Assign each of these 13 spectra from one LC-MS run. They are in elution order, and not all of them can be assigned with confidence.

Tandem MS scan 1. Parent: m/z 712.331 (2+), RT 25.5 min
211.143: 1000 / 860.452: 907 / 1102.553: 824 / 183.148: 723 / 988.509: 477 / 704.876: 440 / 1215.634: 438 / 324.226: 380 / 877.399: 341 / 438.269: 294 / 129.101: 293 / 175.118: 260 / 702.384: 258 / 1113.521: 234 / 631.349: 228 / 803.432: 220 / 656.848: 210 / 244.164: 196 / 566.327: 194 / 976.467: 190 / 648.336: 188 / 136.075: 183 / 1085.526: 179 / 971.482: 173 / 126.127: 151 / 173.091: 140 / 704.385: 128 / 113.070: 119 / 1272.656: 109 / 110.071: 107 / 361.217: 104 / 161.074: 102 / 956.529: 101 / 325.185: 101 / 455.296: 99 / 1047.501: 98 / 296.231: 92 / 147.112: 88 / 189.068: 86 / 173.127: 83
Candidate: GMSTAVGDEGGFAPK (highly likely)
PTMs: none | Elemental formula: C60H94N16O22S | Monoisotopic mass: 1422.6449 Da | Bond coverage: 6 of 14 | Neutral mass: 1422.647 Da
Peaks accounted for: 147.112 y1, 244.164 y2, 877.399 y9, 976.467 y10, 1047.501 y11, 189.068 b2, 129.101 y1-H2O, 161.074 a2

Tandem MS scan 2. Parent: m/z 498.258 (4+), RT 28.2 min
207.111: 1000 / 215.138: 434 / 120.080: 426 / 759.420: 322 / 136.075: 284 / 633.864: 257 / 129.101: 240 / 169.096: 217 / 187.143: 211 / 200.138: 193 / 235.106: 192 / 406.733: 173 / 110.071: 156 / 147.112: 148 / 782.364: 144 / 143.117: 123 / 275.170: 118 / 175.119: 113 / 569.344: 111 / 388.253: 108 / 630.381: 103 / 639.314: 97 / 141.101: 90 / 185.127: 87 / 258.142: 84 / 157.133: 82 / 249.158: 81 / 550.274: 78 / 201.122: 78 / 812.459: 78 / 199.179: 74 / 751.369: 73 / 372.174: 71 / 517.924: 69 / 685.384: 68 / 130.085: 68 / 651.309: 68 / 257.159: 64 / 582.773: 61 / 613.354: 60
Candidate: ILDPHIVGQEHYDVAQR (more likely than not); else ALAQVFC(cam)EESGLSPLLQK (less likely)
More than one sequence is compatible with the scan.
Neutral mass: 1989.003 Da
Peaks accounted for for the leading candidate: 175.119 y1, 751.369 y6, 651.309 y11++, 517.924 y13+++, 550.274 y14+++, 199.179 a2, 110.071 imm(H), 136.075 imm(Y)

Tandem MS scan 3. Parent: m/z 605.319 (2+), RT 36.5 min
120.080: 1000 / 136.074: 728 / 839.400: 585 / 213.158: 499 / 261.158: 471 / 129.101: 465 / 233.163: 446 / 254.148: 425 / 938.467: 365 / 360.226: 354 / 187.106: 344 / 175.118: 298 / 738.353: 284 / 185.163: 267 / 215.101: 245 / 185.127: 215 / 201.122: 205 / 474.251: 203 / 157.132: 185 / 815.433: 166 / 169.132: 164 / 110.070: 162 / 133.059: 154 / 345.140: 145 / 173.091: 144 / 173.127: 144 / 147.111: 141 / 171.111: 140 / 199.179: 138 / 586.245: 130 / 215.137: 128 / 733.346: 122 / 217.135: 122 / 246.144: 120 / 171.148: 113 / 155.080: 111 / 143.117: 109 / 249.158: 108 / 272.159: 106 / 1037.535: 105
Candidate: ATVVTGVEMFR (almost certain)
PTMs: none | Elemental formula: C53H88N14O16S | Monoisotopic mass: 1208.6223 Da | Bond coverage: 5 of 10 | Neutral mass: 1208.623 Da
Peaks accounted for: 175.118 y1, 738.353 y6, 839.400 y7, 938.467 y8, 1037.535 y9, 173.091 b2, 272.159 b3, 155.080 b2-H2O, 254.148 b3-H2O, 120.080 imm(F)

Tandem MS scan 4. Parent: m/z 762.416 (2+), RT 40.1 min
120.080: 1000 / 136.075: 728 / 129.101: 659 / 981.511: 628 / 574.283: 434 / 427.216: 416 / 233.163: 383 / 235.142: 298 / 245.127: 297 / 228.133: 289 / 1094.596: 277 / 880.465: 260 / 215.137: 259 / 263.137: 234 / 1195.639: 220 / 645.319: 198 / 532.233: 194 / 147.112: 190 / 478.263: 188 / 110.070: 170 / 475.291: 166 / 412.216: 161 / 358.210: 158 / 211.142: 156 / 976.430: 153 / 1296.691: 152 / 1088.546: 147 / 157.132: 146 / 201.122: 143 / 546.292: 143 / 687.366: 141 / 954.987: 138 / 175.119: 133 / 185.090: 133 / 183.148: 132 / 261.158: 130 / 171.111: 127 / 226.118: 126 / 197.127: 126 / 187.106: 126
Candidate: LNTTITGLEMFRK (almost certain)
PTMs: none | Elemental formula: C67H114N18O20S | Monoisotopic mass: 1522.8177 Da | Bond coverage: 6 of 12 | Neutral mass: 1522.817 Da
Peaks accounted for: 147.112 y1, 880.465 y7, 981.511 y8, 1094.596 y9, 1195.639 y10, 1296.691 y11, 228.133 b2, 129.101 y1-H2O, 412.216 b4-H2O, 120.080 imm(F)

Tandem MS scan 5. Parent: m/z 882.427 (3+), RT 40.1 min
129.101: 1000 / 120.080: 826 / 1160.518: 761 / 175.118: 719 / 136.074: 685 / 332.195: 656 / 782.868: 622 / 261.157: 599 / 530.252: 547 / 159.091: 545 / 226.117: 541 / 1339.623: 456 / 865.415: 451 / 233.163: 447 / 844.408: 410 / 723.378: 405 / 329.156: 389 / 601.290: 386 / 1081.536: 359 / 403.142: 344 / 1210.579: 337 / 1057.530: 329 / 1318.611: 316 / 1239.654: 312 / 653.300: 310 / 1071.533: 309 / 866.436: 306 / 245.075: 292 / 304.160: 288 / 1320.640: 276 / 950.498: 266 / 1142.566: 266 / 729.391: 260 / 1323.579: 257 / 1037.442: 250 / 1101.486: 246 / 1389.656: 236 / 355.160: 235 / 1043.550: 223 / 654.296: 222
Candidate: YLALKGDADFMDYANIDKAPEER (highly likely)
PTMs: none | Elemental formula: C117H177N29O39S | Monoisotopic mass: 2644.2479 Da | Bond coverage: 7 of 22 | Neutral mass: 2644.259 Da
Peaks accounted for: 175.118 y1, 304.160 y2, 530.252 y4, 601.290 y5, 844.408 y7, 1071.533 y9, 1142.566 y10, 1323.579 b12-NH3, 120.080 imm(F), 136.074 imm(Y)

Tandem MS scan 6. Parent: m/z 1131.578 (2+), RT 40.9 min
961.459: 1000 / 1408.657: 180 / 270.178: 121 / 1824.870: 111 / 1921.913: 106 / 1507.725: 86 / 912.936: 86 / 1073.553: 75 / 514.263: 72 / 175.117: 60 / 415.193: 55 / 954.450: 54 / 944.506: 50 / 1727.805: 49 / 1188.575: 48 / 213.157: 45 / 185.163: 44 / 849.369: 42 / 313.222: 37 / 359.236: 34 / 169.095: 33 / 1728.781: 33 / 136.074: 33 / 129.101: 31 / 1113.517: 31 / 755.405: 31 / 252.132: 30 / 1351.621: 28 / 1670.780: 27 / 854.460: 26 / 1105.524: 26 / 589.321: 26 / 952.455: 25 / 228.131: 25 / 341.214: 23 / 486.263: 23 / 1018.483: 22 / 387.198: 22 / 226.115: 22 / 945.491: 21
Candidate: LVGAPPGYVGYDEGGQLTEAIR (almost certain)
PTMs: none | Elemental formula: C101H156N26O33 | Monoisotopic mass: 2261.1328 Da | Bond coverage: 14 of 21 | Neutral mass: 2261.141 Da
Peaks accounted for: 175.117 y1, 359.236 y3, 589.321 y5, 944.506 y9, 1073.553 y10, 1188.575 y11, 1408.657 y13, 1507.725 y14, 1670.780 y15, 1727.805 y16, 1824.870 y17, 912.936 y17++, 1921.913 y18, 961.459 y18++, 213.157 b2, 270.178 b3, 341.214 b4, 755.405 b8, 952.455 y18-H2O++, 185.163 a2, 313.222 a4, 169.095 int AP, 226.115 int GAP, 228.131 int VGA, 252.132 int PPG, 415.193 int PPGY, 514.263 int PPGYV, 136.074 imm(Y)

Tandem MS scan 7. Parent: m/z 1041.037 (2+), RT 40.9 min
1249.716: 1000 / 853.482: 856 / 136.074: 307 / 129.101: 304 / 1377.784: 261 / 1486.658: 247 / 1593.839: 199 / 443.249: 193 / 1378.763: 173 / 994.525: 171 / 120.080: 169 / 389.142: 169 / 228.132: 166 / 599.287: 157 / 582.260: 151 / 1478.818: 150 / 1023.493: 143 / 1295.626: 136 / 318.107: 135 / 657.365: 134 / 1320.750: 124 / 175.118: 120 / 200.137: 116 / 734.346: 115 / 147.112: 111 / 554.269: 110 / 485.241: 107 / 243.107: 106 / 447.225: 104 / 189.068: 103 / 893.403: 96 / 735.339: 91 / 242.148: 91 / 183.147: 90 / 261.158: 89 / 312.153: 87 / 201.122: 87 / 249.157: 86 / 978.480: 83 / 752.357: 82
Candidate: GMEAVDTGAPISVPVGPGTLGR (almost certain)
PTMs: none | Elemental formula: C89H149N25O30S | Monoisotopic mass: 2080.0623 Da | Bond coverage: 11 of 21 | Neutral mass: 2080.059 Da
Peaks accounted for: 175.118 y1, 657.365 y7, 853.482 y9, 1249.716 y13, 1320.750 y14, 1377.784 y15, 1478.818 y16, 1593.839 y17, 189.068 b2, 318.107 b3, 389.142 b4, 201.122 int IS

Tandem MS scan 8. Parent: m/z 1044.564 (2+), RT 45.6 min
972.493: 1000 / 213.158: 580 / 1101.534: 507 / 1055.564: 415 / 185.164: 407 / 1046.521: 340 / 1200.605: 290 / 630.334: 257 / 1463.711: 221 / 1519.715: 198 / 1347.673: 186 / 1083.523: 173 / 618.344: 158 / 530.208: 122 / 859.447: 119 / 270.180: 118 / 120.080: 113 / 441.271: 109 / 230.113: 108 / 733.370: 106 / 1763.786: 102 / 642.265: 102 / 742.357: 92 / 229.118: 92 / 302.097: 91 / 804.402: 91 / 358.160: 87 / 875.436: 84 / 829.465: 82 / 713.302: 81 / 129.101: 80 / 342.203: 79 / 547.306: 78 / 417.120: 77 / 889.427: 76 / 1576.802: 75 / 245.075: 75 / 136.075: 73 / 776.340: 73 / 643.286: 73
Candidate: IVGLELGADDYIAKPFNPR (highly likely)
PTMs: none | Elemental formula: C96H150N24O28 | Monoisotopic mass: 2087.1051 Da | Bond coverage: 6 of 18 | Neutral mass: 2087.113 Da
Peaks accounted for: 630.334 y5, 829.465 y7, 1463.711 y13, 1576.802 y14, 213.158 b2, 270.180 b3, 185.164 a2, 302.097 int ADD, 120.080 imm(F), 136.075 imm(Y)

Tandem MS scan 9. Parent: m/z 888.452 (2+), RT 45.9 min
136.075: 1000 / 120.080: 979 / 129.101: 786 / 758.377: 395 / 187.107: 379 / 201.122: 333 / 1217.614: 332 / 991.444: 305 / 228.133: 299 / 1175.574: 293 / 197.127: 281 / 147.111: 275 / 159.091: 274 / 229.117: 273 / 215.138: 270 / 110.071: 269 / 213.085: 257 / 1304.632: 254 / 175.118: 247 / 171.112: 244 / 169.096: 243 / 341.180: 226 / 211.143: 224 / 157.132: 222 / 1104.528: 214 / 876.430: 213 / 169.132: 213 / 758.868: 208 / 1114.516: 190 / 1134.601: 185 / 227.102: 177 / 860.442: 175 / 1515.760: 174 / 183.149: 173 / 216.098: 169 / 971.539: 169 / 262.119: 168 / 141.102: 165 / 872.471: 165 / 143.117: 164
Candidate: FLPDKAIDLMDEAAAR (highly likely)
PTMs: none | Elemental formula: C78H126N20O25S | Monoisotopic mass: 1774.8924 Da | Bond coverage: 6 of 15 | Neutral mass: 1774.889 Da
Peaks accounted for: 175.118 y1, 876.430 y8, 991.444 y9, 1104.528 y10, 1175.574 y11, 1515.760 y14, 758.377 y14++, 341.180 int PDK, 120.080 imm(F)

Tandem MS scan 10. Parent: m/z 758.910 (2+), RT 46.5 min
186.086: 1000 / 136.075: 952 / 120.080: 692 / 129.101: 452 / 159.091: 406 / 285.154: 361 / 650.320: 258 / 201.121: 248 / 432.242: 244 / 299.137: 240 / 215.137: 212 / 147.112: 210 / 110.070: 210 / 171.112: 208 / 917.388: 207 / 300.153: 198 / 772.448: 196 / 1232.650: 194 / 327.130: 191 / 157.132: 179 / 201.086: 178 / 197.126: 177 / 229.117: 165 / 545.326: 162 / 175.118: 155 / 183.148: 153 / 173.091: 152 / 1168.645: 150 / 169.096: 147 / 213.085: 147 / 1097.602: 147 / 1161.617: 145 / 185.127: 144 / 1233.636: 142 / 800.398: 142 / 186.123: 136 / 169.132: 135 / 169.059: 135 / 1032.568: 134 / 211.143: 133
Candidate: ANVAEIM(ox)NIIGEVK (almost certain)
PTMs: oxidation on M7 | Elemental formula: C65H113N17O22S | Monoisotopic mass: 1515.7967 Da | Bond coverage: 8 of 13 | Neutral mass: 1515.805 Da
Peaks accounted for: 147.112 y1, 432.242 y4, 545.326 y5, 772.448 y7, 1032.568 y9, 1161.617 y10, 1232.650 y11, 186.086 b2, 285.154 b3, 129.101 y1-H2O, 1168.645 y11-CH4SO, 169.059 b2-NH3, 300.153 int VAE

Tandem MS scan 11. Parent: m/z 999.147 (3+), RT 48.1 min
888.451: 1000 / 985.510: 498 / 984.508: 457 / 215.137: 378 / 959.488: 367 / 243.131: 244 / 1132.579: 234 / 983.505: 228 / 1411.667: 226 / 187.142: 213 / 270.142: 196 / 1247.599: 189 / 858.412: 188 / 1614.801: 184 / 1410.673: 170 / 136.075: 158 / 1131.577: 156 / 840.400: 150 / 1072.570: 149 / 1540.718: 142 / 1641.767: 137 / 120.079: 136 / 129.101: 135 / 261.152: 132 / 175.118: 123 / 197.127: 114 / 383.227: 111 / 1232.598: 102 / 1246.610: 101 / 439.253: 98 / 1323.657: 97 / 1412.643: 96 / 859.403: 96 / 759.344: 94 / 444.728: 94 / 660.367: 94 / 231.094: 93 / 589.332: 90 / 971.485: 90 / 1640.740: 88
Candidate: TLTAEDQVISAASC(cam)TTNC(cam)LAPMANTLNK (highly likely)
PTMs: carbamidomethylation on C14 and carbamidomethylation on C18 | Elemental formula: C122H207N35O46S3 | Monoisotopic mass: 2994.4097 Da | Bond coverage: 10 of 27 | Neutral mass: 2994.419 Da
Peaks accounted for: 261.152 y2, 660.367 y6, 888.451 y8, 444.728 y8++, 959.488 y9, 1072.570 y10, 1232.598 y11, 215.137 b2, 759.344 b7, 858.412 b8, 971.485 b9, 129.101 y1-H2O, 197.127 b2-H2O, 840.400 b8-H2O, 187.142 a2

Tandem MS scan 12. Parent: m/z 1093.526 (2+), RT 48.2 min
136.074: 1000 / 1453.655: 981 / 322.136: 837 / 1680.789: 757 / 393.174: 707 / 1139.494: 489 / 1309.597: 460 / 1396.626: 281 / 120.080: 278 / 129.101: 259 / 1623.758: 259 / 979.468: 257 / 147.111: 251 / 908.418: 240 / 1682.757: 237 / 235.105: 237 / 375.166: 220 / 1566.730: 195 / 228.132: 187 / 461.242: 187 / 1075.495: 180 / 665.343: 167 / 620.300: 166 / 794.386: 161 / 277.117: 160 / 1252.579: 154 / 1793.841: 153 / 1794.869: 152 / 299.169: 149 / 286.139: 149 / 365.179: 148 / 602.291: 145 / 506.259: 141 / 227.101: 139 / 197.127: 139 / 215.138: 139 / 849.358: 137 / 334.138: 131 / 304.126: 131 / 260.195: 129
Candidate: SAYALGGLGSGIC(cam)ANEEEFLK (almost certain)
PTMs: carbamidomethylation on C13 | Elemental formula: C95H148N24O33S | Monoisotopic mass: 2185.0361 Da | Bond coverage: 16 of 20 | Neutral mass: 2185.037 Da
Peaks accounted for: 147.111 y1, 260.195 y2, 665.343 y5, 794.386 y6, 908.418 y7, 979.468 y8, 1139.494 y9, 1252.579 y10, 1309.597 y11, 1396.626 y12, 1453.655 y13, 1566.730 y14, 1623.758 y15, 1680.789 y16, 1793.841 y17, 322.136 b3, 393.174 b4, 506.259 b5, 620.300 b7, 129.101 y1-H2O, 304.126 b3-H2O, 375.166 b4-H2O, 602.291 b7-H2O, 365.179 a4, 228.132 int LGG, 235.105 int AY, 277.117 int EF, 299.169 int ALGG, 120.080 imm(F), 136.074 imm(Y)

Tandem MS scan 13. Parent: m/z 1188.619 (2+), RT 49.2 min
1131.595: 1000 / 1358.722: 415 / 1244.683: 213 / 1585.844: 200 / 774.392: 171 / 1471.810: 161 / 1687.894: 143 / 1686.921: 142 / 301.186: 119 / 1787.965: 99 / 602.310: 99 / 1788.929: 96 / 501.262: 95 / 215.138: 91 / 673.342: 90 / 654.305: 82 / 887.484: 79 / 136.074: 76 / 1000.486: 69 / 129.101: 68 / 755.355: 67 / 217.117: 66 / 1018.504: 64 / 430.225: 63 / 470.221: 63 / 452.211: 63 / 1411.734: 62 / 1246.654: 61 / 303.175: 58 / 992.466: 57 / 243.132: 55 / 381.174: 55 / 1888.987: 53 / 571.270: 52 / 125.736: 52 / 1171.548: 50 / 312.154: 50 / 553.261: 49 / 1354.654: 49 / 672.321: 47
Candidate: ELSSATTTNINLPFITATAEGPK (almost certain)
PTMs: none | Elemental formula: C104H170N26O37 | Monoisotopic mass: 2375.2220 Da | Bond coverage: 16 of 22 | Neutral mass: 2375.223 Da
Peaks accounted for: 301.186 y3, 430.225 y4, 501.262 y5, 602.310 y6, 673.342 y7, 774.392 y8, 887.484 y9, 1131.595 y11, 1244.683 y12, 1358.722 y13, 1471.810 y14, 1585.844 y15, 1686.921 y16, 1787.965 y17, 1888.987 y18, 243.132 b2, 1018.504 b10, 129.101 y1-H2O, 312.154 b3-H2O, 470.221 b5-H2O, 571.270 b6-H2O, 672.321 b7-H2O, 1000.486 b10-H2O, 215.138 a2

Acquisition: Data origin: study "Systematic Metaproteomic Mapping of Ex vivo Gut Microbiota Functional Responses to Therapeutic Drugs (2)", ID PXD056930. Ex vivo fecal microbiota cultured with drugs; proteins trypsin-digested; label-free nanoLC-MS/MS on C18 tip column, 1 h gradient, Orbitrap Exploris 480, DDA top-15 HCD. Conditions of this sample: organism: human gut metagenome; material: feces (ex vivo cultured gut microbiota). Proteins were digested with trypsin. Instrument: Orbitrap Exploris 480, HCD.